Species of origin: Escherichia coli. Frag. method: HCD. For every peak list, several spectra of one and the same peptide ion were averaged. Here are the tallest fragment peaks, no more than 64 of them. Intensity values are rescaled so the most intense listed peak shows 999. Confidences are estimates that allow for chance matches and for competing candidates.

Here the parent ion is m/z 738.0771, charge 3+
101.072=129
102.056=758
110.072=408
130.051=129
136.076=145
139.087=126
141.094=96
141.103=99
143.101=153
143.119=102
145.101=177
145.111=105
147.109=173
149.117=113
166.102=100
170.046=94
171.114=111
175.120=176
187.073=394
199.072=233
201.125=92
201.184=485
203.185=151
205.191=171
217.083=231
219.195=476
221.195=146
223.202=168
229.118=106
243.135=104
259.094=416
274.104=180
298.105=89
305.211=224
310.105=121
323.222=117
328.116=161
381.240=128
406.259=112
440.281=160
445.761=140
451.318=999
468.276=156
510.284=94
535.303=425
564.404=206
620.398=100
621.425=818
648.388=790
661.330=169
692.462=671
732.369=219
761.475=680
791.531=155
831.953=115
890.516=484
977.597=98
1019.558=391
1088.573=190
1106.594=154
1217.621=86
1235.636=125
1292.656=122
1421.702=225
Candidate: (itraq8)-TEIIEESEGEVAGIK(itraq8), probability 99%
Mods: an iTRAQ 8-plex tag on the N-terminus and an iTRAQ 8-plex tag on K15; Calculated monoisotopic mass: 2211.2096 Da
Interpreted peaks:
102.056	imm. E
143.119	internal VA-CO
171.114	internal VA
187.073	internal EG
199.072	internal ES-H2O
201.125	internal EV-CO
217.083	internal ES
229.118	internal EV
243.135	internal EI
259.094	internal EE
274.104	internal SEG
305.211	intact tag
406.259	b1
451.318	y1
535.303	b2
564.404	y2
620.398	a3
621.425	y3
648.388	b3
692.462	y4
761.475	b4
791.531	y5
890.516	b5
977.597	y7
1019.558	b6
1088.573	b7-H2O
1106.594	b7
1217.621	b8-H2O
1235.636	b8
1292.656	b9
1421.702	b10